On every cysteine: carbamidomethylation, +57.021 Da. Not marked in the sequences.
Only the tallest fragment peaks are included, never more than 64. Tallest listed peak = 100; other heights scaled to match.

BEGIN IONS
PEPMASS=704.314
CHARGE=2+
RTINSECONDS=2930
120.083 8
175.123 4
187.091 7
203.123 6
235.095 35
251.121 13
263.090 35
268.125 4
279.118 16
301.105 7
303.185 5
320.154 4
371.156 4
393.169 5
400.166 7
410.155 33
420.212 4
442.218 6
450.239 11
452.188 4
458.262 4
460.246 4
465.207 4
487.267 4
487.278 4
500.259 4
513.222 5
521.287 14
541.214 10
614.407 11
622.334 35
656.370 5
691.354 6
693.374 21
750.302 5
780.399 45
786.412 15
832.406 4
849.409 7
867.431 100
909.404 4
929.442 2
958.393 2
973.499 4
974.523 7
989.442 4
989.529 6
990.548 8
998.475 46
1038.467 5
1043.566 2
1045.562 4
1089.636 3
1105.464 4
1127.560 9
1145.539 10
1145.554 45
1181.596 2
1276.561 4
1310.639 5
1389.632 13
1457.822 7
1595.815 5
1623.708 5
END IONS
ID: MMFMSSATAFQR
Estimated confidence: almost certain
Other contenders: -
Elemental formula: C60H94N16O17S3
Calculated mass: 1406.6145 Da
Explained intensity: 61%
Cleavages seen: 10 of 11
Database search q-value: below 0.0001
Protein: Microsomal glutathione S-transferase 1 (Mgst1, Q91VS7)
Residues: 27-38
Organism: Mus musculus
Observed mass: 1406.613 Da
Peak annotations:
ion	m/z
immonium F	120.083
a2	235.095
int(MF-CO)	251.121
b2	263.090
int(MF)	279.118
b3	410.155
y3	450.239
y4	521.287
y5	622.334
y6	693.374
y7	780.399
y8-H2O	849.409
y8	867.431
b9	958.393
y9	998.475
b10	1105.464
y10	1145.539
y11	1276.561

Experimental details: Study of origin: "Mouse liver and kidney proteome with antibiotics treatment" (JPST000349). In terms of species, the sample is from Mus musculus. Recorded for this sample: material: liver. Peptides were generated by digestion with trypsin. Spectrometer: TripleTOF 5600.